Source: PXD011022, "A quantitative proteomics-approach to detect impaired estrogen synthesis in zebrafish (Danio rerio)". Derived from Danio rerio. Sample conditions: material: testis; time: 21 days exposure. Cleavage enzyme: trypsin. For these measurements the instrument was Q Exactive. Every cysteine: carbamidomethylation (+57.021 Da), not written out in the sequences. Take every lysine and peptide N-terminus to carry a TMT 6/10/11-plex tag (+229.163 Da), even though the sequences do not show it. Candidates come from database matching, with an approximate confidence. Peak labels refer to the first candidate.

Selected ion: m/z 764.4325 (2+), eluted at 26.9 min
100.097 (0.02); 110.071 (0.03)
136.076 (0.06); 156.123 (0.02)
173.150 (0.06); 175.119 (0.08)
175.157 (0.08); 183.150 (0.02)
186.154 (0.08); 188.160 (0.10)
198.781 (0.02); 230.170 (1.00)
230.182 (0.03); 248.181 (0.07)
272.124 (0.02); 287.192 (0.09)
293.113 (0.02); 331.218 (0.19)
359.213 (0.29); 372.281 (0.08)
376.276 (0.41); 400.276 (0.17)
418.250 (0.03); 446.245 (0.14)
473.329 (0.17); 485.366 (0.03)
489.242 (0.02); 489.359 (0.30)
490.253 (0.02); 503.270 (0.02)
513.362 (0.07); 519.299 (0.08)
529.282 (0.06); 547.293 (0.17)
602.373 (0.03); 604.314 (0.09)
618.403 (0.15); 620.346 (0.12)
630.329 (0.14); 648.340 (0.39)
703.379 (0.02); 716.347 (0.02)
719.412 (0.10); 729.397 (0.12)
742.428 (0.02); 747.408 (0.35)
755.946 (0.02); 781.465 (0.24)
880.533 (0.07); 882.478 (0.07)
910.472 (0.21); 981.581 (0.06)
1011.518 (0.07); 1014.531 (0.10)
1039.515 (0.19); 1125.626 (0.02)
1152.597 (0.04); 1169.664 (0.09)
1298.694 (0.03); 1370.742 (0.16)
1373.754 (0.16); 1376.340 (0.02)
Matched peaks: 376.276 y1 +K; 489.359 y2 +L; 618.403 y3 +E; 781.465 y4 +Y; 880.533 y5 +V; 981.581 y6 +T; 1169.664 y8 +ST; 359.213 b1 +E; 446.245 b2 +S; 547.293 b3 +T; 648.340 b4 +T; 747.408 b5 +V; 910.472 b6 +Y; 1039.515 b7 +E; 1152.597 b8 +L; 529.282 b3-H2O; 630.329 b4-H2O; 729.397 b5-H2O; 331.218 a1; 418.250 a2; 519.299 a3; 620.346 a4; 719.412 a5; 882.478 a6; 1011.518 a7; 293.113 int. YE; 136.076 imm. Y; 230.170 cleaved tag
ID: ESTTVYELK, firm, 99%
Modified residues: only the fixed ones; Chemical formula: C63[13C]8H116N12[15N]2O22; Matched intensity: 72%; Bonds covered: 8 of 8; Neutral mass: 1526.850 Da; Order taken from the database: none